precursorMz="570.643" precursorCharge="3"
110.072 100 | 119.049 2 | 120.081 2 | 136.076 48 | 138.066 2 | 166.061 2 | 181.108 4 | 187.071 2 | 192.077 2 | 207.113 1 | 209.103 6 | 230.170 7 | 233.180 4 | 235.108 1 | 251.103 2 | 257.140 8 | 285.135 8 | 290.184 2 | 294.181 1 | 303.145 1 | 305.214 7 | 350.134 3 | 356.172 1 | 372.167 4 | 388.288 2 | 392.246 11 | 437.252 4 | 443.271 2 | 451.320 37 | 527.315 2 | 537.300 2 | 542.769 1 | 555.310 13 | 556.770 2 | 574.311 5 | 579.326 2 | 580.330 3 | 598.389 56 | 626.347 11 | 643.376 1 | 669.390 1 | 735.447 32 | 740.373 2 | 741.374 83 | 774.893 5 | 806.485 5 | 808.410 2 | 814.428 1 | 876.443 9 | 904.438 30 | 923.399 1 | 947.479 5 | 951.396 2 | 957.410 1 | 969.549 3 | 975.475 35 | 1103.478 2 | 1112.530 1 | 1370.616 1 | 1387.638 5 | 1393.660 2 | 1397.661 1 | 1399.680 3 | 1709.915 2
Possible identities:
1. (+304.21)-SYADYAHFK(+304.21)	99%
Calculated mass: 1708.9070 Da
Explained intensity: 88%
From protein: Fibrinogen gamma chain (FGG, A0A9F3QUW8)
Location: 279-287
Protein's organism: Python bivittatus
Neutral mass: 1708.907 Da
What each peak is:
110.072	H immonium
741.374	b4+
598.389	y2+
136.076	Y immonium
451.320	y1+
975.475	b6+
735.447	y3+
904.438	b5+
555.310	b2+
626.347	b3+
392.246	b1+
876.443	a5+
285.135	int(HF)
257.140	int(HF-CO)
305.214	intact tag
209.103	int(AH)
806.485	y4+
947.479	a6+
372.167	int(YAH)
181.108	int(AH-CO)
969.549	y5+
350.134	int(YAD)
1709.915	precursor+
527.315	a2+
556.770	b7++
120.081	F immonium
187.071	int(AD)
537.300	b2-H2O+
1112.530	b7+
356.172	int(AHF)
235.108	int(YA)
207.113	int(YA-CO)

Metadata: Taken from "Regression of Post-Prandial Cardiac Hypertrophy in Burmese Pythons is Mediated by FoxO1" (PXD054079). Taxonomy: Python bivittatus. Recorded for this sample: material: heart ventricle tissue; mixed: pooled feeding timepoints (TMT multiplex). The proteins had been digested by trypsin. Mass spectrometer used: Q Exactive HF-X. Note that fragments of known charge are reported as if singly charged.